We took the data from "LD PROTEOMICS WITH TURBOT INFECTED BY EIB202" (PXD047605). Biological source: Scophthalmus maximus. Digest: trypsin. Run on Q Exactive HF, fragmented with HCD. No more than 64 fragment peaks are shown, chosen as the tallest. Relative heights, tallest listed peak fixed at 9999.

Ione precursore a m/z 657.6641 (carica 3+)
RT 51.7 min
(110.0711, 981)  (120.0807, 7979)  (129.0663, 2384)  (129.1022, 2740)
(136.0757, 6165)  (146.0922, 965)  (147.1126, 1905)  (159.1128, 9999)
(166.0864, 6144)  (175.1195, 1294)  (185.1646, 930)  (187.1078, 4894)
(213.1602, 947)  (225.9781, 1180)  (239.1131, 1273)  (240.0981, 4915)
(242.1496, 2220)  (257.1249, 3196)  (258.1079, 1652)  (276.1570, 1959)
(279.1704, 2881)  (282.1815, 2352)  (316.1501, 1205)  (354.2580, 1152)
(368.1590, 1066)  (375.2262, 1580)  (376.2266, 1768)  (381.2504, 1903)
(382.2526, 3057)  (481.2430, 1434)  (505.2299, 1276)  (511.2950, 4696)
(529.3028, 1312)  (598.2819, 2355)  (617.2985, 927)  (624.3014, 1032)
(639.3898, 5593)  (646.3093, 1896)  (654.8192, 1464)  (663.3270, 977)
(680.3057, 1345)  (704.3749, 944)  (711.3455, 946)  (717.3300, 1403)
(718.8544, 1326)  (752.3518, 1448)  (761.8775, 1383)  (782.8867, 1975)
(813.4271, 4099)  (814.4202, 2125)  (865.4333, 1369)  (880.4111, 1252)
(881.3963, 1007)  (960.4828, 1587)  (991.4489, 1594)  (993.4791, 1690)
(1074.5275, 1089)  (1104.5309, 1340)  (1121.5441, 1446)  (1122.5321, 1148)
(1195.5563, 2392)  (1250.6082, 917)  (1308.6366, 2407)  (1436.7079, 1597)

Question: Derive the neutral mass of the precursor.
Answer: Taking the proton mass 1.00728 off the m/z and then multiplying by 3 gives 1969.970 Da.

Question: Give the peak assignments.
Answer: y1 = 166.09 | y2 = 279.17 | b2 = 187.11 | b3 = 316.15 | b11 = 1195.56 | b11++ = 598.28 | b12 = 1308.64 | b12++ = 654.82 | b13 = 1436.71 | b13++ = 718.85 | b14++ = 782.89 | a2 = 159.11 | internal GAI = 242.15 | imm H = 110.07 | imm F = 120.08

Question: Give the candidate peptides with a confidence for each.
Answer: SVEQLQNMHGAIQQQLF (99%)

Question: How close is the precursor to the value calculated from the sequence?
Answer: Compared with the calculated m/z (657.6633), the error amounts to +1.3 ppm.